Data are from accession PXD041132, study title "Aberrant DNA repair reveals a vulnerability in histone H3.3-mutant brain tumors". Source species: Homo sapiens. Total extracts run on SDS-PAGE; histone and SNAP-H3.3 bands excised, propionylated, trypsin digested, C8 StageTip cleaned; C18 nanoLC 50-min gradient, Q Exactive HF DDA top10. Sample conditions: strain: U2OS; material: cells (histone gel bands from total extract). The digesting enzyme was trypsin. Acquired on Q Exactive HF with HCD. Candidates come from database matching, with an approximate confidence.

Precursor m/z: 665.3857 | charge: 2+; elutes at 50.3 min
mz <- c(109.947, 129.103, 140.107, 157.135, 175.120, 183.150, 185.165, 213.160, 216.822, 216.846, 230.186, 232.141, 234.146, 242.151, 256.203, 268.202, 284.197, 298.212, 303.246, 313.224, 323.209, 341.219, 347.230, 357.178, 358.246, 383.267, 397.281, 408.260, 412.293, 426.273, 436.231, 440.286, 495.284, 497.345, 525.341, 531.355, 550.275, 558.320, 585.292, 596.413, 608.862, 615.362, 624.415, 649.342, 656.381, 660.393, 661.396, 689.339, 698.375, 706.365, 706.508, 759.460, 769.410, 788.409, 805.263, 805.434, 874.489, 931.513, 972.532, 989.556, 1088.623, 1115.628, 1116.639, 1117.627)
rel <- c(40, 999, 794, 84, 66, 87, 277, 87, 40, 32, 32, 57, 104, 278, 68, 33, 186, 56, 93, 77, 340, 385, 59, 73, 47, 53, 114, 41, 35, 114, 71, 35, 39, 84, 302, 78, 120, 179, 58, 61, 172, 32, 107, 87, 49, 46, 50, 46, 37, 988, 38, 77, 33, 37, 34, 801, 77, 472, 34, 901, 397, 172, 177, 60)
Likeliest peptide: GK(prop)VK(prop)VGVNGFGR
Posterior probability: 80%
Observed mass: 1328.757 Da
What each peak is:
| m/z | ion |
|---|---|
| 175.12 | y1 |
| 232.14 | y2 |
| 436.23 | y4 |
| 550.28 | y5 |
| 649.34 | y6 |
| 706.37 | y7 |
| 805.43 | y8 |
| 989.56 | y9 |
| 495.28 | y9++ |
| 1088.62 | y10 |
| 242.15 | b2 |
| 341.22 | b3 |
| 525.34 | b4 |
| 624.42 | b5 |
| 689.34 | y7-NH3 |
| 788.41 | y8-NH3 |
| 972.53 | y9-NH3 |
| 323.21 | b3-H2O |
| 313.22 | a3 |
| 497.35 | a4 |
| 596.41 | a5 |
| 656.38 | parent-H2O++ |
| 256.20 | K(prop)V-CO internal |
| 284.20 | K(prop)V internal |
| 383.27 | VK(prop)V internal |
| 440.29 | VK(prop)VG internal |